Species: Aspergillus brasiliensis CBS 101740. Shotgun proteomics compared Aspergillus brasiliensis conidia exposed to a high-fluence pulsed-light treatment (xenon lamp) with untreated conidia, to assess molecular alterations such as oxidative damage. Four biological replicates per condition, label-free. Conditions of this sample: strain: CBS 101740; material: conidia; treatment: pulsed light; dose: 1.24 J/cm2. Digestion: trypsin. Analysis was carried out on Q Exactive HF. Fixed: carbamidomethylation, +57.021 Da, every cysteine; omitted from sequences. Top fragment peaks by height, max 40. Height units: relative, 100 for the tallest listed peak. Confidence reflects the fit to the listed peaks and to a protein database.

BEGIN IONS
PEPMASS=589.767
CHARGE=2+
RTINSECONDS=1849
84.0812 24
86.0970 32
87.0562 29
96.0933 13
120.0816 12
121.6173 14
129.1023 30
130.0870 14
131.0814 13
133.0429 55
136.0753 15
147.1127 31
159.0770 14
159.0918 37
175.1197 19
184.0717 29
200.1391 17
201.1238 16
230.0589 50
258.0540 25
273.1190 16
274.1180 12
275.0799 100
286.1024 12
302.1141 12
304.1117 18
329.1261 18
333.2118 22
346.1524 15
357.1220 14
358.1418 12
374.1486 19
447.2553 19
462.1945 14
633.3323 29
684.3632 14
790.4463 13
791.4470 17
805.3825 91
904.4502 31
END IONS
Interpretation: CNVGDWNSVK
Probability: 99%
Modified residues: only the fixed ones
Formula: C49H75N15O17S
Explained intensity: 62%
Source protein: L-xylulose reductase (ASPBRDRAFT_46084, A0A1L9UB81)
Location: 118-127
Taxon: Aspergillus brasiliensis
Precursor neutral mass: 1177.519 Da
Stretches of unproven order: C1-N2, G4-D5, S8-V9
Fragment assignments: 84.0812 [immonium K-NH3], 87.0562 [immonium N], 129.1023 [y1-H2O], 130.0870 [y1-NH3], 133.0429 [a1], 147.1127 [y1], 159.0918 [immonium W], 258.0540 [b2-NH3], 274.1180 [int DW-CO], 275.0799 [b2], 302.1141 [int DW], 333.2118 [y3], 346.1524 [a3], 357.1220 [b3-NH3], 374.1486 [b3], 447.2553 [y4], 633.3323 [y5], 805.3825 [y7], 904.4502 [y8]